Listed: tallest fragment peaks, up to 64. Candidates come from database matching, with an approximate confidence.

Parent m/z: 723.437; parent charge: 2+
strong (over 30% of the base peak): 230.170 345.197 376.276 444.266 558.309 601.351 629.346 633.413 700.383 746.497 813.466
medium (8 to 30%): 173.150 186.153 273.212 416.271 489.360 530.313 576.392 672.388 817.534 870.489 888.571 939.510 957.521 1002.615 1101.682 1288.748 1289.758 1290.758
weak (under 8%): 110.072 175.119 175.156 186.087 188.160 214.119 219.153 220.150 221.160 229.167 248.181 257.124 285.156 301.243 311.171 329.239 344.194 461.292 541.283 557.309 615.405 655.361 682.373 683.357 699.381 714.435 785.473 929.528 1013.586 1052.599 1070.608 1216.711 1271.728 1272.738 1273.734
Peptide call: [+229.1629]-DVNAAIGSIK[+229.1629] (prob. 0.99)
Modifications: a TMT 6/10/11-plex tag on the N-terminus and a TMT 6/10/11-plex tag on K10 | Monoisotopic mass: 1444.8655 Da | Matched intensity: 83% | Bond coverage: 9 of 9 | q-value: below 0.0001 | Source protein: Tubulin alpha chain (tuba7l, Q6GQM1) | Position in protein: 327-336 | Species: Danio rerio
Ions assigned:
NA internal 186.087
VN internal 214.119
whole tag 230.170
NAA internal 257.124
VNA internal 285.156
b1 345.197
y1 376.276
a2 416.271
b2 444.266
y2 489.360
a3 530.313
b3-NH3 541.283
b3 558.309
y3 576.392
a4 601.351
y4-H2O 615.405
b4 629.346
y4 633.413
a5 672.388
b5-H2O 682.373
b5-NH3 683.357
b5 700.383
p-H2O(2+) 714.435
y5 746.497
a6 785.473
b6 813.466
y6 817.534
b7 870.489
y7 888.571
a8 929.528
b8-H2O 939.510
b8 957.521
y8 1002.615
b9-H2O 1052.599
b9 1070.608
y9 1101.682

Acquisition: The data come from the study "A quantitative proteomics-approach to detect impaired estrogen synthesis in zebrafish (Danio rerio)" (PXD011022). The sample comes from Danio rerio. Experimental condition: material: testis; time: 21 days exposure. Protease for the digest: trypsin. Spectrometer: Q Exactive.